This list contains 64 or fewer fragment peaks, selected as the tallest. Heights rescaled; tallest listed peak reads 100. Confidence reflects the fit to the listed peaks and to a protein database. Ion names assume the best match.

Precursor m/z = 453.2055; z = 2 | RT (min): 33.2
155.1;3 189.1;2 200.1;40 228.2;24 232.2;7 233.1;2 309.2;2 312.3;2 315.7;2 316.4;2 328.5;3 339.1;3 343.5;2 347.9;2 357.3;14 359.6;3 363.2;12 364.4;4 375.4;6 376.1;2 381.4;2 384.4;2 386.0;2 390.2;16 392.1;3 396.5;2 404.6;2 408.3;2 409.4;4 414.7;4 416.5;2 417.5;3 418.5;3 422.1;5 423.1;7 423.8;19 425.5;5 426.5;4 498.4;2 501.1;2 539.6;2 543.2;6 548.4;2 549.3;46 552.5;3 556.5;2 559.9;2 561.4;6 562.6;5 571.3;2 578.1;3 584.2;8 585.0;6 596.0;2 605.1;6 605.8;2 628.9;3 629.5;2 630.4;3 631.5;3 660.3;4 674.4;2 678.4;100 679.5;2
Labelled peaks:
- y2+ +GR, 232.2
- y3+ +M, 363.2
- y4+ +W, 549.3
- y5+ +E, 678.4
- b2+ +[+57.0215]-GL, 228.2
- b3+ +E, 357.3
- b4+ +W, 543.2
- b5+ +M, 674.4
- y5-H2O+, 660.3
- b3-H2O+, 339.1
- a2+, 200.1
- y3+ iso1, 364.4
- y5+ iso1, 679.5
Candidates, best first:
- [+57.0215]-GLEWMGR: 85%
- none of these: 15%
PTMs: carbamidomethylation on the N-terminus | Molecular formula: C39H60N12O11S | Monoisotopic mass: 904.4225 Da | Precursor error: -28.8 ppm | Share of listed intensity explained: 59% | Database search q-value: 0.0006 | From protein: Immunoglobulin heavy variable 5-10-1 (IGHV5-10-1, A0A0J9YXX1) | Position in protein: 63-69 | Species: Homo sapiens | Precursor neutral mass: 904.396 Da | Residues whose order the peaks leave open: G1-L2, G6-R7

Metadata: Taxonomy: Homo sapiens. Protein digestion was performed with trypsin. Acquisition details: instrument LTQ Orbitrap, fragmentation CID. Fragment m/z values are accurate only to about 0.5.